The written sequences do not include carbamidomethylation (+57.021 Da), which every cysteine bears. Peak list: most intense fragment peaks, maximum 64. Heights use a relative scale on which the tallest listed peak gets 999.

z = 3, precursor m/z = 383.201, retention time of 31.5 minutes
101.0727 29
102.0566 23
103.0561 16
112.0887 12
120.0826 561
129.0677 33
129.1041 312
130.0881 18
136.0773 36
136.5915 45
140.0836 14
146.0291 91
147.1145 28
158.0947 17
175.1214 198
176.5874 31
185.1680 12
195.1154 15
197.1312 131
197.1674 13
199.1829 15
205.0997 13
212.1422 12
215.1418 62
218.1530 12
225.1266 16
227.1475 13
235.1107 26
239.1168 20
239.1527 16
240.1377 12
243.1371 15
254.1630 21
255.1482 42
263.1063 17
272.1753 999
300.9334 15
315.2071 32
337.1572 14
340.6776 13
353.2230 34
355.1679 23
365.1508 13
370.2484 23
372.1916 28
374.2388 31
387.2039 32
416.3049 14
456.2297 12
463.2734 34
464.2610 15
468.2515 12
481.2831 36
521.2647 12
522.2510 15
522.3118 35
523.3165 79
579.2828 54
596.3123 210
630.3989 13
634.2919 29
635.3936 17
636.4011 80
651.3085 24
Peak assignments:
101.0727  imm. Q
102.0566  a1
112.0887  imm. R-NH3
120.0826  imm. F
136.5915  y2++
158.0947  y1-NH3
175.1214  y1
215.1418  a2
225.1266  b2-H2O
235.1107  int DF-CO
243.1371  b2
254.1630  y2-H2O
255.1482  y2-NH3
263.1063  int DF
272.1753  y2
353.2230  b3-H2O
370.2484  int IKQ
372.1916  b6-H2O++
387.2039  y3
481.2831  b4-H2O
596.3123  b5-H2O
First choice: EIKQDFDPR - 0.98
Formula: C50H78N14O17
Monoisotopic mass: 1146.5669 Da
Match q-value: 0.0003
Organism: Carnobacterium maltaromaticum
Neutral mass: 1146.581 Da

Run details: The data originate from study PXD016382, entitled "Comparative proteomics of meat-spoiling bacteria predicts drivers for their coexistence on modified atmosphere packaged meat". Proteolysis was carried out with trypsin. Setup: Q Exactive HF-X, HCD.